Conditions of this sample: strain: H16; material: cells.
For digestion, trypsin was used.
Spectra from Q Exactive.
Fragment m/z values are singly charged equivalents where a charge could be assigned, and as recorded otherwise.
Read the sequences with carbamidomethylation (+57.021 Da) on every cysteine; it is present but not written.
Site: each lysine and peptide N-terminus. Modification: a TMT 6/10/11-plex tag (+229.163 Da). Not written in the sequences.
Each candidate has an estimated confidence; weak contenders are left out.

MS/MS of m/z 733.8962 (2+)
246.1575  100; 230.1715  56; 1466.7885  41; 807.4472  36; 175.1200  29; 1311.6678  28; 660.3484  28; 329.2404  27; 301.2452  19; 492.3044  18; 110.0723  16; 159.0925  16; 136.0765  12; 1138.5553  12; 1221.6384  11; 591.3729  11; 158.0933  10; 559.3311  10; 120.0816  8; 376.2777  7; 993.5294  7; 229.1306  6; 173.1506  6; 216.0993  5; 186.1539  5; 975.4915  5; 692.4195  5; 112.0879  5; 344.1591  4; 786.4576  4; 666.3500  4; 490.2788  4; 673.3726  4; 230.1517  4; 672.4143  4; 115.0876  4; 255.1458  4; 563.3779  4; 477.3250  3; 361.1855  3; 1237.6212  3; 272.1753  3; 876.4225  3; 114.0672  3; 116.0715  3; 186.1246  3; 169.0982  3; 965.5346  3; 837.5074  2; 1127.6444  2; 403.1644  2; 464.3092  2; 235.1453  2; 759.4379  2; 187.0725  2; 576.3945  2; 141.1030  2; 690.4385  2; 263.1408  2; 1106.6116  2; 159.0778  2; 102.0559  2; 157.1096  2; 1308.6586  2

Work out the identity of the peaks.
{"175.1200": "y1 +R", "246.1575": "y2 +A", "361.1855": "y3 +D", "660.3484": "y5 +WI", "876.4225": "y7 +TD", "975.4915": "y8 +V", "1138.5553": "y9 +Y", "329.2404": "b1 +V", "492.3044": "b2 +Y", "591.3729": "b3 +V", "692.4195": "b4 +T", "807.4472": "b5 +D", "993.5294": "b6 +W", "1106.6116": "b7 +I", "1221.6384": "b8 +D", "157.1096": "y1-H2O", "158.0933": "y1-NH3", "229.1306": "y2-NH3", "344.1591": "y3-NH3", "301.2452": "a1", "464.3092": "a2", "563.3779": "a3", "965.5346": "a6", "1466.7885": "prec", "159.0778": "internal DA-CO", "187.0725": "internal DA", "235.1453": "internal YV-CO", "263.1408": "internal YV", "403.1644": "internal TDW", "112.0879": "immonium R-NH3", "136.0765": "immonium Y", "159.0925": "immonium W", "230.1715": "tag ion"}

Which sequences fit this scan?
VYVTDWIDAR
Probability correct: 0.99

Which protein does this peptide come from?
Intracellular poly(3-hydroxybutyrate) depolymerase (phaZ1, Q0KCI0), residues 138 to 147.

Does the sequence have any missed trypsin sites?
None were missed.